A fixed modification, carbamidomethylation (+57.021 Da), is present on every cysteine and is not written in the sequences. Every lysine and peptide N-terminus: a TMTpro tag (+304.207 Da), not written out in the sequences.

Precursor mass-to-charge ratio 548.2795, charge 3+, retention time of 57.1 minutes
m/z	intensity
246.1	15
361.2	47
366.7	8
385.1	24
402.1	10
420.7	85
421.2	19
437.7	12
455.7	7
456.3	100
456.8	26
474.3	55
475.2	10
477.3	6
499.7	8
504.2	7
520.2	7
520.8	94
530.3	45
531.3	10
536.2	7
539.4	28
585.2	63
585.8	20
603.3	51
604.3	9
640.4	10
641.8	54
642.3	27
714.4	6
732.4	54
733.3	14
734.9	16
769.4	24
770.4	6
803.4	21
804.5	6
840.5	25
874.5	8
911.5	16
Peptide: ATYEAAEEIDAR
Reliability: confident, 99%
Not ruled out: none close
Modified residues: only the fixed ones
Elemental formula: C64[13C]7H112N16[15N]2O26
Precursor mass error: -0.2 ppm
Bond coverage: 10 of 11
Measured neutral mass: 1641.817 Da
Ions assigned:
* 246.1 = y2 +AR
* 361.2 = y3 +D
* 474.3 = y4 +I
* 603.3 = y5 +E
* 732.4 = y6 +E
* 366.7 = y6^2
* 803.4 = y7 +A
* 402.1 = y7^2
* 874.5 = y8 +A
* 437.7 = y8^2
* 477.3 = b2 +AT
* 640.4 = b3 +Y
* 769.4 = b4 +E
* 840.5 = b5 +A
* 420.7 = b5^2
* 911.5 = b6 +A
* 456.3 = b6^2
* 520.8 = b7^2 +E
* 585.2 = b8^2 +E
* 641.8 = b9^2 +I
* 734.9 = b11^2 +DA
* 714.4 = y6-H2O
* 475.2 = y4 iso1
* 604.3 = y5 iso1
* 733.3 = y6 iso1
* 770.4 = b4 iso1
* 804.5 = y7 iso1

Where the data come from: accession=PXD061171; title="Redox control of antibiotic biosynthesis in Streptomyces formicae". Source organism: Streptomyces formicae. Sample conditions: material: whole-cell biomass; medium: SFM agar; time: 5 days growth. Peptides were produced with trypsin as the protease. The spectra come from Orbitrap Eclipse, and fragmentation was by CID. Expect fragment mass errors of up to 0.5 m/z.